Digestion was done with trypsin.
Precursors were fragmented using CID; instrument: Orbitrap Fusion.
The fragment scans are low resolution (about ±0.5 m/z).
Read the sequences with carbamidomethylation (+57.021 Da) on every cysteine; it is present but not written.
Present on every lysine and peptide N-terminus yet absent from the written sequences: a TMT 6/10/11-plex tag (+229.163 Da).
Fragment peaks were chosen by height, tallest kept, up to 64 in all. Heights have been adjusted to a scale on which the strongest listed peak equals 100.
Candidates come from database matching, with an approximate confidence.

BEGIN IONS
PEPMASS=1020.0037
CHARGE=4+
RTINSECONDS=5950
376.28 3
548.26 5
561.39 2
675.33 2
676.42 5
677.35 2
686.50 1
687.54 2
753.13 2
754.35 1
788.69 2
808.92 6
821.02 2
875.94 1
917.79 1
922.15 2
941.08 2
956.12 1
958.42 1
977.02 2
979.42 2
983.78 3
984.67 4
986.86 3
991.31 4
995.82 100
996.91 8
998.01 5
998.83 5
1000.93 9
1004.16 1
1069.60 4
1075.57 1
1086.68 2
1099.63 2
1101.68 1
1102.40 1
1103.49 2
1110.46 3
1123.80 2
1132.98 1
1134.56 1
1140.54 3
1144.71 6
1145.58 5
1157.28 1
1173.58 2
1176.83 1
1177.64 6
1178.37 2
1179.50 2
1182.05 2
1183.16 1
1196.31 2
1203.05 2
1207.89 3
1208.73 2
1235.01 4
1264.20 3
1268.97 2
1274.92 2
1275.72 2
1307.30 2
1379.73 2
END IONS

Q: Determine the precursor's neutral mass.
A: Computed: 4075.986 Da. Method: (m/z − 1.00728) × 4.

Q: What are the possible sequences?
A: ESDDKPEIEDVGS(+79.97)DEEEEEKKDGDK
Assignment confidence: 98%

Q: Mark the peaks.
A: y1 at 376.28; y3 at 548.26; y12²⁺ at 1069.60; b3 at 561.39; b4 at 676.42; b10²⁺ at 808.92; precursor-H3PO4⁴⁺ at 995.82; b4 isotope at 677.35

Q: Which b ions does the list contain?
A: b3, b4 and b10.

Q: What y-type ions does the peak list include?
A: y1, y3 and y12.